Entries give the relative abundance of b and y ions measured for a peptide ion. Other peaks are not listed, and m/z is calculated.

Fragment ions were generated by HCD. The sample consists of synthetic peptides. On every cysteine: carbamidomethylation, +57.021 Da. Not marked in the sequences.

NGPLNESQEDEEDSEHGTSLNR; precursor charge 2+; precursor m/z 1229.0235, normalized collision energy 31
175.119[0.459] (y1+),
269.124[0.323] (b3+),
289.162[0.734] (y2+),
402.246[0.092] (y3+),
489.278[0.341] (y4+),
496.251[0.133] (b5+),
590.326[0.075] (y5+),
625.294[0.151] (b6+),
647.347[0.748] (y6+),
784.406[0.485] (y7+),
840.385[0.128] (b8+),
934.364[0.093] (b17++),
981.401[0.053] (y17++),
1000.481[0.470] (y9+),
1038.423[0.317] (y18++),
1084.454[0.179] (b10+),
1115.508[0.167] (y10+),
1143.491[1.000] (y20++),
1172.002[0.040] (y21++),
1244.550[0.069] (y11+),
1373.593[0.442] (y12+),
1488.620[0.346] (y13+),
1617.662[0.073] (y14+),
1745.721[0.074] (y15+),
1810.700[0.130] (b16+),
1832.753[0.429] (y16+),
1961.796[0.027] (y17+)

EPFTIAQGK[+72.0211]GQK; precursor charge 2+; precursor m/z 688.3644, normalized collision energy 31
147.113[0.082] (y1+),
227.103[0.038] (b2+),
275.171[0.021] (y2+),
332.193[0.188] (y3+),
359.198[0.017] (y6++),
374.171[0.018] (b3+),
394.717[0.008] (y7++),
451.259[0.006] (y8++),
475.219[0.044] (b4+),
532.309[0.073] (y4+),
588.303[0.020] (b5+),
589.330[0.394] (y5+),
623.843[0.037] (y11++),
659.340[0.011] (b6+),
717.389[0.173] (y6+),
787.398[0.007] (b7+),
788.426[1.000] (y7+),
844.420[0.018] (b8+),
901.510[0.240] (y8+),
1002.558[0.210] (y9+),
1044.536[0.002] (b9+),
1149.626[0.092] (y10+),
1246.679[0.003] (y11+)

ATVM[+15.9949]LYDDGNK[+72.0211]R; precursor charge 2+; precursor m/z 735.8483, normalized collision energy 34
173.092[0.092] (b2+),
175.119[0.212] (y1+),
272.160[0.099] (b3+),
375.235[0.053] (y2+),
419.196[0.132] (b4+),
470.212[0.011] (y7++),
489.278[0.024] (y3+),
532.280[0.022] (b5+),
546.299[0.425] (y4+),
600.272[0.034] (y9++),
649.806[0.008] (y10++),
661.326[0.364] (y5+),
695.343[0.018] (b6+),
776.353[0.563] (y6+),
939.417[1.000] (y7+),
1052.501[0.720] (y8+),
1199.536[0.211] (y9+),
1298.604[0.036] (y10+)

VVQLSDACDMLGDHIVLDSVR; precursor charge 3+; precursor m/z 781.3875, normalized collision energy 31
175.119[0.259] (y1+),
199.144[0.646] (b2+),
274.187[0.052] (y2+),
327.203[1.000] (b3+),
361.219[0.466] (y3+),
440.287[0.076] (b4+),
469.775[0.058] (y8++),
476.246[0.235] (y4+),
527.319[0.026] (b5+),
555.799[0.084] (y10++),
589.330[0.304] (y5+),
612.341[0.145] (y11++),
642.346[0.005] (b6+),
677.861[0.155] (y12++),
688.399[0.446] (y6+),
735.375[0.115] (y13++),
801.483[0.139] (y7+),
815.390[0.198] (y14++),
850.908[0.320] (y15++),
873.413[0.036] (b8+),
877.416[0.003] (b16++),
908.422[0.311] (y16++),
938.542[0.230] (y8+),
951.938[0.776] (y17++),
988.440[0.002] (b9+),
991.471[0.010] (b18++),
1008.480[0.331] (y18++),
1053.569[0.189] (y9+),
1072.509[0.072] (y19++),
1110.590[0.589] (y10+),
1122.043[0.004] (y20++),
1223.674[0.146] (y11+),
1232.565[0.005] (b11+),
1354.715[0.076] (y12+),
1469.742[0.069] (y13+),
1629.772[0.059] (y14+),
1654.756[0.005] (b15+),
1815.836[0.007] (y16+),
1902.868[0.002] (y17+)

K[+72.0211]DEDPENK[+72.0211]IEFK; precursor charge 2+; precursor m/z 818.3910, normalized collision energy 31
147.113[0.393] (y1+),
294.181[0.384] (y2+),
316.150[0.816] (b2+),
423.224[0.194] (y3+),
445.193[0.329] (b3+),
490.258[0.051] (y7++),
536.308[0.147] (y4+),
538.785[0.110] (y8++),
560.220[0.584] (b4+),
657.273[0.045] (b5+),
660.820[0.021] (y10++),
736.424[0.116] (y5+),
850.467[0.093] (y6+),
979.509[0.085] (y7+),
1076.562[1.000] (y8+),
1100.474[0.054] (b8+),
1191.589[0.116] (y9+),
1320.632[0.178] (y10+),
1435.659[0.187] (y11+),
1489.669[0.010] (b11+)

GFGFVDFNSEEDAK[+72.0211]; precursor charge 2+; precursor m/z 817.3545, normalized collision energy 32
205.097[0.800] (b2+),
262.119[0.909] (b3+),
409.187[0.333] (b4+),
506.217[0.011] (y8++),
508.255[0.057] (b5+),
534.241[0.073] (y4+),
613.265[0.054] (y10++),
623.282[0.027] (b6+),
663.283[0.145] (y5+),
750.315[0.164] (y6+),
770.351[0.014] (b7+),
864.358[0.295] (y7+),
971.426[0.018] (b9+),
1011.427[0.605] (y8+),
1100.468[0.053] (b10+),
1126.453[1.000] (y9+),
1225.522[0.446] (y10+),
1372.590[0.055] (y11+),
1429.612[0.061] (y12+)

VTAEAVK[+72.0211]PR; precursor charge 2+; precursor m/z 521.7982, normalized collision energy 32
175.119[0.435] (y1+),
201.123[0.496] (b2+),
272.172[0.550] (y2+),
286.182[0.039] (y4++),
321.700[0.010] (y5++),
386.216[0.081] (b7++),
386.222[0.081] (y6++),
401.203[0.100] (b4+),
472.240[0.081] (b5+),
472.288[0.366] (y3+),
571.309[0.022] (b6+),
571.356[0.392] (y4+),
642.393[0.783] (y5+),
771.425[0.539] (b7+),
771.436[0.539] (y6+),
842.473[1.000] (y7+),
943.521[0.164] (y8+)

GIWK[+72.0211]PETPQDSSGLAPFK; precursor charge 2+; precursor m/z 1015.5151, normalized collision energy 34
147.113[0.191] (y1+),
171.113[0.109] (b2+),
357.192[0.179] (b3+),
391.234[0.239] (y3+),
462.271[0.098] (y4+),
557.308[0.160] (b4+),
806.441[0.155] (y8+),
1146.579[0.410] (y11+),
1247.627[0.154] (y12+),
1376.669[0.084] (y13+),
1473.722[1.000] (y14+)

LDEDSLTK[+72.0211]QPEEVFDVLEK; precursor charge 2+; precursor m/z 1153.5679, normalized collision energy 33
147.113[0.203] (y1+),
229.118[0.237] (b2+),
276.155[0.215] (y2+),
358.161[0.108] (b3+),
389.239[0.305] (y3+),
473.188[0.071] (b4+),
488.308[0.272] (y4+),
560.220[0.132] (b5+),
603.335[0.248] (y5+),
673.304[0.067] (b6+),
750.403[0.236] (y6+),
849.472[0.133] (y7+),
978.514[0.074] (y8+),
1204.610[1.000] (y10+),
1532.784[0.103] (y12+),
1633.832[0.080] (y13+)

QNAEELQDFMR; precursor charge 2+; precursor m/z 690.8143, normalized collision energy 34
175.119[0.569] (y1+),
243.109[0.246] (b2+),
306.159[0.176] (y2+),
314.146[0.138] (b3+),
453.228[0.818] (y3+),
568.255[0.463] (y4+),
685.315[0.054] (b6+),
696.313[0.861] (y5+),
809.397[0.988] (y6+),
938.440[0.976] (y7+),
1067.483[0.725] (y8+),
1138.520[1.000] (y9+),
1252.563[0.230] (y10+)